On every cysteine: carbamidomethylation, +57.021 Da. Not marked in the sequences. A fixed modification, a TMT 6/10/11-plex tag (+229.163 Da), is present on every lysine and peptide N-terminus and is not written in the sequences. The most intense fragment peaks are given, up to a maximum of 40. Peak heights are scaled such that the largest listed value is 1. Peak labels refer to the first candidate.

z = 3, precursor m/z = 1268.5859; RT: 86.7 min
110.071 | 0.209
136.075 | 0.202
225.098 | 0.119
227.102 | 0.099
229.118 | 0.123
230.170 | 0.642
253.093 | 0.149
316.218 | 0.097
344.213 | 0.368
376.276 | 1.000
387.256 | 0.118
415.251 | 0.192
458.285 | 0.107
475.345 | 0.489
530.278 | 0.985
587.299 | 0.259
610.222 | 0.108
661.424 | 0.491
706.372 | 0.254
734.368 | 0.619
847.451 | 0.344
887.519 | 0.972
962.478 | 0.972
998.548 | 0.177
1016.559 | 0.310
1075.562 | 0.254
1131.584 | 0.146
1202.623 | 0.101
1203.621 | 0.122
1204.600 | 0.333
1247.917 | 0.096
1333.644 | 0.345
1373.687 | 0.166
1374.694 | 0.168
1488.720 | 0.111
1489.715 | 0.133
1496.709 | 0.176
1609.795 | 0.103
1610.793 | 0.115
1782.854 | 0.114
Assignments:
ion	m/z
y1	376.28
b3	530.28
y5	887.52
b7	962.48
tag ion	230.17
b5	734.37
y3	661.42
y2	475.35
b1	344.21
b10	1333.64
b6	847.45
b9	1204.60
y6	1016.56
b4	587.30
a5	706.37
b8	1075.56
imm(H)	110.07
imm(Y)	136.08
b2	415.25
y6-H2O	998.55
b11	1496.71
y10 isotope	1374.69
y10	1373.69
internal-HD	253.09
y7	1131.58
y11 isotope	1489.72
internal-ID	229.12
y8 isotope	1203.62
internal-SH	225.10
a2	387.26
b12 isotope	1610.79
y11	1488.72
b12	1609.80
y8	1202.62
internal-EP	227.10
a1	316.22
Putative IDs:
1. NADGFIDLEEYIGDM[Oxidation]YSHDGNADEPEWVK | 99%
Modifications: oxidation on M15; Elemental formula: C162[13C]8H245N37[15N]2O58S; Theoretical neutral mass: 3802.7350 Da; Mass error: +0.2 ppm; Share of listed intensity explained: 96%; Protein: Calumenin (Calu, O35887); Residues: 203-231; Observed mass: 3802.736 Da

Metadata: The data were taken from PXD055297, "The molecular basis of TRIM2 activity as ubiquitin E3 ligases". Species listed for the study: Homo sapiens and Mus musculus. Sample conditions: method: TMT isobaric labelling, high pH reversed-phase fractionation, nanoLC-MS/MS DDA; fraction: fraction 10. Digested with trypsin. Frag. method: HCD.